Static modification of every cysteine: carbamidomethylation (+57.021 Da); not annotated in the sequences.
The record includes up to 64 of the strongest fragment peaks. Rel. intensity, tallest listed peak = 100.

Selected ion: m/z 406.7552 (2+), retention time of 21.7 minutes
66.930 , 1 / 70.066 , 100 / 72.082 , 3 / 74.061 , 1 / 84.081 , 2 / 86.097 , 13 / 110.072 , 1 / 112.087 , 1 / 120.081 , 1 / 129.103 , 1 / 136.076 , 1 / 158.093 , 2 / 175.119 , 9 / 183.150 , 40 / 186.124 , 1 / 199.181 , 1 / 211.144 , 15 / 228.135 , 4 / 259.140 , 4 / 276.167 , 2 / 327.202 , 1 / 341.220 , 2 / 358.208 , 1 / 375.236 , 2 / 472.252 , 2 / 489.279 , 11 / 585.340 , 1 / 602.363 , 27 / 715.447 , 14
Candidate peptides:
1. PLLNVTR: firm
Chemical formula: C36H65N11O10
Calculated mass: 811.4916 Da
Precursor error: +5.2 ppm
Matched intensity: 96%
Backbone bonds with an ion: 6 of 6
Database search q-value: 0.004
Order not fixed by the main ion series: none
Fragment assignments: 70.066 [imm P], 183.150 [a_2], 602.363 [y_5], 211.144 [b_2], 715.447 [y_6], 86.097 [imm L/I], 489.279 [y_4], 175.119 [y_1], 228.135 [int. LN], 259.140 [y_2-NH3], 72.082 [imm V], 276.167 [y_2], 375.236 [y_3], 472.252 [y_4-NH3], 158.093 [y_1-NH3], 341.220 [int. LLN], 112.087 [imm R-NH3], 585.340 [y_5-NH3], 74.061 [imm T], 358.208 [y_3-NH3], 327.202 [int. LNV]

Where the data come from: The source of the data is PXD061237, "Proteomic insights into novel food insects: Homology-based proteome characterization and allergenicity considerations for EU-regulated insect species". Six edible insect species were profiled by nanoflow LC-MS/MS to build homology-based protein databases and detect allergens. The design compares species rather than treatments. Conditions of this sample: material: dried whole insect powder. The peptides result from digestion with trypsin. Instrument: Q Exactive HF.